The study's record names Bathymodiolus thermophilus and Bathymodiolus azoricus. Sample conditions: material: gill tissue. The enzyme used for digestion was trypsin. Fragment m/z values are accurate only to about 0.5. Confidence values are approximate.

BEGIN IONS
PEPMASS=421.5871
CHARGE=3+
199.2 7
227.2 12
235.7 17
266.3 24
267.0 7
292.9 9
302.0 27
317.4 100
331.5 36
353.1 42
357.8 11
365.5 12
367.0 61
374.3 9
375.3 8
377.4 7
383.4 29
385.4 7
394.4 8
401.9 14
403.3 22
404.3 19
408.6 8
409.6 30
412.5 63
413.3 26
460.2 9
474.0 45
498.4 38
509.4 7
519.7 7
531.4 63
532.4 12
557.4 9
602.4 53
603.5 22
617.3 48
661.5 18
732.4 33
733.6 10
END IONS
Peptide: LREVYAITGLK
Est. probability: 90%
Molecular formula: C58H99N15O16
Calculated monoisotopic mass: 1261.7394 Da
Explained intensity: 61%
Bond coverage: 4 of 10
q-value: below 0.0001
Neutral mass: 1261.739 Da
Stretches of unproven order: L1-V4, I7-T8, G9-K11
Matched peaks:
266.3  y5²⁺
292.9  y6-H2O²⁺
302.0  y6²⁺
317.4  y3
331.5  b5²⁺
357.8  b6-H2O²⁺
367.0  b6²⁺
374.3  y7-H2O²⁺
383.4  y7²⁺
474.0  b8²⁺
498.4  b4
531.4  y5
532.4  y5 M+1
602.4  y6
603.5  y6 M+1
661.5  b5
732.4  b6
733.6  b6 M+1